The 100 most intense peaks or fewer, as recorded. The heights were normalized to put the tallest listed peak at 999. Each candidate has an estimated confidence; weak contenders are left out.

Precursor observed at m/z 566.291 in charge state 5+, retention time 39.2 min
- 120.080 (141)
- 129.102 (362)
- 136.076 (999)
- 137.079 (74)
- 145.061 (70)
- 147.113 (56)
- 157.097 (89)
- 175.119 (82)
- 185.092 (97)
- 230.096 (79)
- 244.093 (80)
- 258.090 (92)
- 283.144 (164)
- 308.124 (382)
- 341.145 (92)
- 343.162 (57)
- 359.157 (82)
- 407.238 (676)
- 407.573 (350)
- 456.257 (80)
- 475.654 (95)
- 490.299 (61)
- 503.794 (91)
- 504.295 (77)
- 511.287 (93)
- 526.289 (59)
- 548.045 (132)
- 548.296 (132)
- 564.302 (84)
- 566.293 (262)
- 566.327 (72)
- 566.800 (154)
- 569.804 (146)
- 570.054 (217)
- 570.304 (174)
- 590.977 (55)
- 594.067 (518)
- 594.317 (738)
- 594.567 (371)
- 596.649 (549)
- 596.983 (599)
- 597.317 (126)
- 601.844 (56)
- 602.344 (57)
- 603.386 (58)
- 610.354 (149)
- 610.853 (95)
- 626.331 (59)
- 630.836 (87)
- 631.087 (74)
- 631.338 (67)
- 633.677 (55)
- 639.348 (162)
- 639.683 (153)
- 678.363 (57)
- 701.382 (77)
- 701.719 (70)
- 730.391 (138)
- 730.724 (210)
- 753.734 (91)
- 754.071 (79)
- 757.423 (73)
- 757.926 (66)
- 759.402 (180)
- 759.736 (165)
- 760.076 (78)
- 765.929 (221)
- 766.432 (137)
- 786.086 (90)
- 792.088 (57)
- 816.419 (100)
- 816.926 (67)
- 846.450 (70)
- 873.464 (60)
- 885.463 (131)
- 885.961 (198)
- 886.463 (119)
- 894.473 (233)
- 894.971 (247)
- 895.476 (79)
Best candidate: SGYFPSSSVKPC[+57.0215]PVDGRPPISRPPSR (secure, 99%)
Mods: carbamidomethylation on C12
Theoretical neutral mass: 2826.4235 Da
Matched intensity: 61%
Bonds covered: 13 of 25
Protein's organism: Homo sapiens
Neutral mass: 2826.419 Da
Residues whose order the peaks leave open: S1-G2, F4-P5, S8-V9, P13-D15, G16-R17, P18-R22, P23-S25
Assignments:
120.08,imm(F)
136.08,imm(Y)
137.08,imm(Y) isotope
145.06,b2
157.10,int(PS-CO)
175.12,y1
185.09,int(PS)
230.10,int(PC[+57.0215]-CO)
258.09,int(PC[+57.0215])
308.12,b3
359.16,int(PSSS)
407.24,y11+++
407.57,y11+++ isotope
456.26,y4
503.79,y9++
504.30,y9++ isotope
564.30,y15+++
566.29,precursor^5
596.65,y16+++
596.98,y16+++ isotope
597.32,y16+++ 2nd isotope
601.84,y11-NH3++
602.34,y11-NH3++ isotope
610.35,y11++
610.85,y11++ isotope
639.35,y17+++
639.68,y17+++ isotope
701.38,y19+++
701.72,y19+++ isotope
730.39,y20+++
730.72,y20+++ isotope
759.40,y21+++
759.74,y21+++ isotope
760.08,y21+++ 2nd isotope
765.93,y14++
766.43,y14++ isotope
885.46,y16-H2O++
885.96,y16-NH3++
886.46,y16-NH3++ isotope
894.47,y16++
894.97,y16++ isotope
895.48,y16++ 2nd isotope

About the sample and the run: The sample analysed here came from Homo sapiens. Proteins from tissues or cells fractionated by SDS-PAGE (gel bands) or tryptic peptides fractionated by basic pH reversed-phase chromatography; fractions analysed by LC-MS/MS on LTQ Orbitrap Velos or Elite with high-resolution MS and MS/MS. Proteins were cut into peptides with trypsin. The data were collected using HCD fragmentation.